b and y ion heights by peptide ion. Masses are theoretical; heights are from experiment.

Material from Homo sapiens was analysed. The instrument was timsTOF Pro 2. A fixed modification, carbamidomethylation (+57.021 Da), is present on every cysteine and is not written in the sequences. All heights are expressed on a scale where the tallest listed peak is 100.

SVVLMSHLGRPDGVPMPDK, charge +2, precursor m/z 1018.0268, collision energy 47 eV
359.193	86	y(3)
490.233	38	y(4)
587.286	64	y(5)
743.376	39	y(7)
754.392	89	b(7)
858.403	38	y(8)
867.476	62	b(8)
924.497	100	b(9)
955.455	49	y(9)
1080.598	62	b(10)
1111.556	66	y(10)
1168.578	69	y(11)
1281.662	64	y(12)
1448.768	52	b(14)
1676.861	11	b(16)

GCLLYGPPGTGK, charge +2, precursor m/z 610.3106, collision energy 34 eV
331.143	18	b(3)
444.228	14	b(4)
459.256	25	y(5)
556.309	42	y(6)
607.291	24	b(5)
613.330	47	y(7)
664.312	18	b(6)
761.365	25	b(7)
776.394	100	y(8)
889.478	22	y(9)
915.439	11	b(9)
1002.562	23	y(10)
1016.487	8	b(10)
1073.508	16	b(11)

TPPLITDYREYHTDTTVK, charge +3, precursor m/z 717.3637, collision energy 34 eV
246.181	68	y(2)
296.160	93	b(3)
409.245	60	b(4)
522.329	60	b(5)
664.351	43	y(6)
706.844	61	y(11)++
738.403	36	b(7)
794.394	93	b(13)++
814.881	55	y(13)++
871.423	85	y(14)++
927.965	79	y(15)++
976.492	100	y(16)++
1025.018	55	y(17)++

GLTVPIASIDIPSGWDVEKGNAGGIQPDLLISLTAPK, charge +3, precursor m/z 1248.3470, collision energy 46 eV
371.229	100	b(4)
581.366	33	b(6)
616.366	49	y(6)
739.435	78	b(8)
842.535	12	y(8)
852.519	49	b(9)
967.546	75	b(10)
1011.565	9	y(20)++
1080.630	23	b(11)
1139.589	41	b(23)++
1167.698	45	y(11)
1240.163	59	y(24)++
1332.206	58	y(26)++
1451.253	92	b(29)++
1686.906	54	y(33)++

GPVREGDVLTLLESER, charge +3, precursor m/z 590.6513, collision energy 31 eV
317.164	37	y(5)++
391.194	15	y(3)
405.709	30	b(8)++
410.251	16	b(4)
424.230	28	y(7)++
512.775	22	b(10)++
520.236	40	y(4)
530.306	11	y(9)++
539.294	3	b(5)
596.315	14	b(6)
633.320	56	y(5)
711.342	50	b(7)
746.404	62	y(6)
758.902	29	y(13)++
808.436	29	y(14)++
810.410	100	b(8)
847.452	90	y(7)
923.495	43	b(9)
960.536	5	y(8)
1024.542	37	b(10)
1137.626	16	b(11)

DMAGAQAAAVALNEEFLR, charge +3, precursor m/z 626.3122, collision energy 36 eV
247.075	100	b(2)
318.112	16	b(3)
435.271	44	y(3)
446.170	43	b(5)
564.314	67	y(4)
574.229	24	b(6)
645.266	33	b(7)
693.357	48	y(5)
716.303	58	b(8)
787.340	60	b(9)
807.400	75	y(6)
886.409	24	b(10)
920.484	58	y(7)
957.446	32	b(11)
991.521	79	y(8)
1090.589	25	y(9)
1161.626	16	y(10)
1232.663	22	y(11)
1303.700	23	y(12)

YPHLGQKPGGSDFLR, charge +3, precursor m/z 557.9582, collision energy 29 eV
398.182	53	b(3)
424.717	8	y(8)++
435.271	72	y(3)
581.304	90	y(11)++
619.302	57	b(12)++
637.330	44	y(5)
637.846	95	y(12)++
694.352	100	y(6)
706.376	93	y(13)++
751.373	72	y(7)
754.902	65	y(14)++
824.441	44	b(7)
848.426	99	y(8)

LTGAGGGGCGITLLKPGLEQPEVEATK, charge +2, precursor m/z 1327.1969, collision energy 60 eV
773.404	34	y(7)
788.336	100	b(10)
901.463	56	y(8)
1115.551	71	b(13)
1228.635	47	b(14)
1297.663	44	y(12)
1356.730	43	b(15)

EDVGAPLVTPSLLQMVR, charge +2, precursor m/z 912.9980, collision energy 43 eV
401.167	100	b(4)
472.204	95	b(5)
569.257	68	b(6)
646.370	28	y(5)
682.341	78	b(7)
759.455	39	y(6)
781.409	39	b(8)
846.487	63	y(7)
882.457	30	b(9)
943.539	48	y(8)
1044.587	81	y(9)
1143.655	33	y(10)
1292.710	39	b(13)
1353.792	17	y(12)
1481.851	28	y(14)

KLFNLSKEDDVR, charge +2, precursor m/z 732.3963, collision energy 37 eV
274.187	48	y(2)
389.214	67	y(3)
389.255	62	b(3)
616.382	39	b(5)
633.284	45	y(5)
703.414	34	b(6)
761.379	100	y(6)
831.509	66	b(7)
848.411	49	y(7)
960.551	24	b(8)
961.495	61	y(8)
1075.538	50	y(9)
1190.605	31	b(10)
1222.606	40	y(10)

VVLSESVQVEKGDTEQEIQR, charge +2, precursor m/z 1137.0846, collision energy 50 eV
416.262	100	y(3)
528.303	7	b(5)
545.304	59	y(4)
673.363	26	y(5)
714.403	77	b(7)
842.462	25	b(8)
903.453	33	y(7)
941.530	18	b(9)
1018.480	59	y(8)
1075.501	45	y(9)
1198.668	24	b(11)
1431.707	37	y(12)
1559.766	31	y(13)

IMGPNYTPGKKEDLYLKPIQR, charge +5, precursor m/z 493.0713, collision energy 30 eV
303.178	13	y(2)
399.206	11	b(4)
416.262	42	y(3)
513.249	9	b(5)
513.314	100	y(4)
573.338	34	y(9)++
594.316	21	b(11)++
637.859	15	y(10)++
641.409	29	y(5)
676.312	28	b(6)
701.906	29	y(11)++
754.493	35	y(6)
842.991	24	y(14)++
893.515	22	y(15)++
917.557	27	y(7)
1030.641	21	y(8)
1274.710	11	y(10)
1402.805	14	y(11)

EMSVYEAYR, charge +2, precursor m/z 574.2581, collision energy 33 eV
261.090	36	b(2)
338.182	26	y(2)
348.122	18	b(3)
409.219	21	y(3)
447.191	20	b(4)
538.262	36	y(4)
701.325	100	y(5)
800.394	18	y(6)
887.426	66	y(7)
1018.466	9	y(8)

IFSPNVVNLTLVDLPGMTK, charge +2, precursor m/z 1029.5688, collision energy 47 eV
248.160	21	y(2)
348.192	36	b(3)
379.201	23	y(3)
436.222	43	y(4)
533.275	100	y(5)
559.287	24	b(5)
646.359	67	y(6)
658.356	95	b(6)
757.424	51	b(7)
761.386	49	y(7)
860.455	24	y(8)
871.467	8	b(8)
973.539	21	y(9)
984.551	33	b(9)
1074.586	27	y(10)
1085.599	27	b(10)
1187.670	14	y(11)
1198.683	22	b(11)
1297.751	11	b(12)
1301.713	41	y(12)
1400.782	14	y(13)
1412.778	26	b(13)
1499.850	23	y(14)
1525.862	26	b(14)
1613.893	7	y(15)